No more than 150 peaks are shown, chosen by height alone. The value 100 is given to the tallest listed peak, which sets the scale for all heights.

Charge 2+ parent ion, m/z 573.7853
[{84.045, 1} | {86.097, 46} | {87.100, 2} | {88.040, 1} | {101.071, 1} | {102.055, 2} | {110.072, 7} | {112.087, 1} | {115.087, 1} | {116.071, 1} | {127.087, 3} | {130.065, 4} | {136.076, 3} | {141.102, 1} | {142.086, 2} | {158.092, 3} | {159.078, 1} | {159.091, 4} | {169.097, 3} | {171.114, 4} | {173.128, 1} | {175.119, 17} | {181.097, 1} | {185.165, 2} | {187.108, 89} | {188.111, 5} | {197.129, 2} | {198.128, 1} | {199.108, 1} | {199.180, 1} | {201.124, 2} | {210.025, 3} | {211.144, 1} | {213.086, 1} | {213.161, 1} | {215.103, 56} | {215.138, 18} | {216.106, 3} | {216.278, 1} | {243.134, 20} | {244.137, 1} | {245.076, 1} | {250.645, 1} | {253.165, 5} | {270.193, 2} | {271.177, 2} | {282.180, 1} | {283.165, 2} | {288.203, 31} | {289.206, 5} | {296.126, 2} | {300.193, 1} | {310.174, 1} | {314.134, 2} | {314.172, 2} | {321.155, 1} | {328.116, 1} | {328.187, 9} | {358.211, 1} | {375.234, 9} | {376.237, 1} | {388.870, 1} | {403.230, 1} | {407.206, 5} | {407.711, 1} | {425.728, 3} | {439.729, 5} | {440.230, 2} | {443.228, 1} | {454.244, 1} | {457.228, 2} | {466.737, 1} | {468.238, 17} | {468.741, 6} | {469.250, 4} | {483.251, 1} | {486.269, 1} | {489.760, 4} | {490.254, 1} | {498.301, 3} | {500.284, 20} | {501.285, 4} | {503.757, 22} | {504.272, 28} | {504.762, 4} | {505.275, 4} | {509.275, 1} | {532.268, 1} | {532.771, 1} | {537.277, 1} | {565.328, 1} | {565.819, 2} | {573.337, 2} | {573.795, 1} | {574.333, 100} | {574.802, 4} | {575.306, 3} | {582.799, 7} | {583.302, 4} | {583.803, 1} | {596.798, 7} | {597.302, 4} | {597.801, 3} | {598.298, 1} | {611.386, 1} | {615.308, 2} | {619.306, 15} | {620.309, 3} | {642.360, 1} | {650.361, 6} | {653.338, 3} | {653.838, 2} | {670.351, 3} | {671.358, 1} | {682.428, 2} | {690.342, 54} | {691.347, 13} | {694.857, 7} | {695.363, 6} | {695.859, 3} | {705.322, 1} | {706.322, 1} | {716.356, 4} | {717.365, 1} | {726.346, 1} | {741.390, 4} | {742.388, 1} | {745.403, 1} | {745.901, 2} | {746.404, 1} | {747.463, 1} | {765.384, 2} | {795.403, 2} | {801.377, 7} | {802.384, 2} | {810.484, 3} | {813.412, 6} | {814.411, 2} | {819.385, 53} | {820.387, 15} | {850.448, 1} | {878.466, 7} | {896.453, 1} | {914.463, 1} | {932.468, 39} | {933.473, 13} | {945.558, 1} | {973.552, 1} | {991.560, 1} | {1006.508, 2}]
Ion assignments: y(1) at 175.119, y(2) at 288.203, y(3) at 375.234, y(5) at 619.306, y(6) at 690.342, y(7) at 819.385, y(8) at 932.468, y(8)(2+) at 466.737, b(2) at 215.103, b(3) at 328.187, b(4) at 457.228, y(1)-NH3 at 158.092, y(2)-H2O at 270.193, y(2)-NH3 at 271.177, y(3)-NH3 at 358.211, y(4)-H2O at 486.269, y(7)-H2O at 801.377, y(8)-H2O at 914.463, b(3)-H2O at 310.174, a(1) at 88.040, a(2) at 187.108, a(3) at 300.193, internal-SL-CO at 173.128, internal-VL-CO at 185.165, internal-SL at 201.124, internal-VL at 213.161, internal-LE-CO at 215.138, internal-LE at 243.134, internal-DE at 245.076, internal-LEA at 314.172, E-H2O immonium at 84.045, L/I immonium at 86.097, E immonium at 102.055, R-NH3 immonium at 112.087, L/I immonium isotope at 87.100, a(2) isotope at 188.111, b(2) isotope at 216.106, internal-LE isotope at 244.137, y(2) isotope at 289.206, y(3) isotope at 376.237, y(5) isotope at 620.309, y(6) isotope at 691.347, y(7)-H2O isotope at 802.384, y(7) isotope at 820.387, y(8) isotope at 933.473
Top candidate: DVLEADESLR
Match probability: 0.99
Alternatives: -
Calculated mass: 1145.5564 Da; Precursor mass error: -0.3 ppm; Share of listed intensity explained: 57%; Bond coverage: 7 of 9; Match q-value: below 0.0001; From protein: NADH dehydrogenase/NAD(P)H nitroreductase (FRAAL5471, Q0REK4); Residues: 120-129; Organism: Frankia alni; Neutral mass: 1145.556 Da; Order not fixed by the main ion series: D1-V2, D6-E7

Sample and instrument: Material from Frankia alni ACN14a was analysed. Recorded for this sample: strain: ACN14a. Digestion enzyme: trypsin. Data were collected on Q Exactive.